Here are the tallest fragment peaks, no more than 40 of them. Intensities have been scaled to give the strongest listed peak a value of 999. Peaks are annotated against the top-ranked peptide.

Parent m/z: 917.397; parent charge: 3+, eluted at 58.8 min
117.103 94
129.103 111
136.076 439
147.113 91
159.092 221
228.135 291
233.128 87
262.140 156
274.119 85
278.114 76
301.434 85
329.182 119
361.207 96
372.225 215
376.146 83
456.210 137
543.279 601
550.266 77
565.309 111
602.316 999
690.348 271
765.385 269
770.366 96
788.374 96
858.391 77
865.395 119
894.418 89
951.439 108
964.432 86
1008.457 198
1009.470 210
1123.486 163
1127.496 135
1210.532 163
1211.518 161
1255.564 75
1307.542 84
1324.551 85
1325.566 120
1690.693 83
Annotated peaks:
ion	m/z
y_1 +K	147.113
y_2 +D	262.140
y_3 +V	361.207
y_6 +PGS	602.316
y_7 +Y	765.385
y_8 +E	894.418
y_9 +G	951.439
y_10 +G	1008.457
y_11 +D	1123.486
y_12 +S	1210.532
y_13 +N	1324.551
y_23++	1211.518
b_2 +VQ	228.135
b_3 +T	329.182
b_8	788.374
y_1-H2O	129.103
y_13-NH3	1307.542
b_8-H2O	770.366
b_9-NH3	858.391
internal-SW	274.119
internal-YN	278.114
internal-PGSVD	456.210
immonium Y	136.076
immonium W	159.092
Sequence: VQTSSDGLSWSDYNSDGGEYPGSVDK
Match probability: 0.99
Could also be: none
Modified residues: none
Molecular formula: C116H168N30O48
Calculated mass: 2749.1627 Da
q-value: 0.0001
Taxon: Danio rerio
Precursor neutral mass: 2749.169 Da

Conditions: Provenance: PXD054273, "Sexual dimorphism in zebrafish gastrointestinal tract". The sample analysed here came from Danio rerio. Sample details: material: gastrointestinal tract. The sample was digested using trypsin. Peptides were fragmented with HCD and the spectra were recorded on Q Exactive HF.